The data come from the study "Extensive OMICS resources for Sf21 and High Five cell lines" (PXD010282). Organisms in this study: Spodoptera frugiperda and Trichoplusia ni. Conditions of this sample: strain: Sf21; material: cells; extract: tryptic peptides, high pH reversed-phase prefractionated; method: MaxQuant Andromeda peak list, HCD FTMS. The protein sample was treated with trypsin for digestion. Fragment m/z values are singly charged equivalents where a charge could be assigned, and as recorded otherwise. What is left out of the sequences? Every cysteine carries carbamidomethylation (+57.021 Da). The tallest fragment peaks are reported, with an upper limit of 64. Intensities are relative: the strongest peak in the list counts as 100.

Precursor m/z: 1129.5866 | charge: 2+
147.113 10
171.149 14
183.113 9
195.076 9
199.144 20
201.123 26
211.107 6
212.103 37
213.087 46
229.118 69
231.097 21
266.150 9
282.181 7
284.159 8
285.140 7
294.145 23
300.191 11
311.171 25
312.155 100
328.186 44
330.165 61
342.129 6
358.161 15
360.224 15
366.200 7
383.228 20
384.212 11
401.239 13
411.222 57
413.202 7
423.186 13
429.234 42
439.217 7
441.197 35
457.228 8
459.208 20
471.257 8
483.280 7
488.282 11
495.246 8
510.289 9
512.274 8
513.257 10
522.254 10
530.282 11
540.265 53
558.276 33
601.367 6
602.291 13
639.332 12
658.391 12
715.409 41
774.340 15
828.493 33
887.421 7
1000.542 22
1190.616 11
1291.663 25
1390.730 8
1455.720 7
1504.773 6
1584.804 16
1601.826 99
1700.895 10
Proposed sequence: ETVVEVPNVTW(kyn)GDIGGLQNVK - 90%
Molecular formula: C99H160N26O34
Theoretical neutral mass: 2257.1590 Da
Precursor error: -0.2 ppm
Bond coverage: 17 of 20
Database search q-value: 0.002
Measured neutral mass: 2257.159 Da
Stretches of unproven order: E1-T2, G12-D13, N19-V20
Ion assignments:
147.113 10 "y1"
171.149 14 "VV-CO internal"
183.113 9 "TV-H2O internal"
195.076 9 "n/a"
199.144 20 "VV internal"
201.123 26 "TV internal"
211.107 6 "VE-H2O internal"
212.103 37 "PN internal"
213.087 46 "b2-H2O"
229.118 69 "VE internal"
231.097 21 "b2"
266.150 9 "n/a"
282.181 7 "TVV-H2O internal"
284.159 8 "n/a"
285.140 7 "n/a"
294.145 23 "n/a"
300.191 11 "TVV internal"
311.171 25 "VPN internal"
312.155 100 "b3-H2O"
328.186 44 "VVE internal"
330.165 61 "b3"
342.129 6 "n/a"
358.161 15 "n/a"
360.224 15 "y3"
366.200 7 "n/a"
383.228 20 "n/a"
384.212 11 "n/a"
401.239 13 "a4"
411.222 57 "b4-H2O"
413.202 7 "n/a"
423.186 13 "n/a"
429.234 42 "b4"
439.217 7 "n/a"
441.197 35 "n/a"
457.228 8 "n/a"
459.208 20 "n/a"
471.257 8 "y4-NH3"
483.280 7 "n/a"
488.282 11 "y4"
495.246 8 "n/a"
510.289 9 "n/a"
512.274 8 "n/a"
513.257 10 "n/a"
522.254 10 "n/a"
530.282 11 "a5"
540.265 53 "b5-H2O"
558.276 33 "b5"
601.367 6 "y5"
602.291 13 "PNVTW(kyn) internal"
639.332 12 "b6-H2O"
658.391 12 "y6"
715.409 41 "y7"
774.340 15 "n/a"
828.493 33 "y8"
887.421 7 "n/a"
1000.542 22 "y10"
1190.616 11 "y11"
1291.663 25 "y12"
1390.730 8 "y13"
1455.720 7 "n/a"
1504.773 6 "y14"
1584.804 16 "y15-NH3"
1601.826 99 "y15"
1700.895 10 "y16"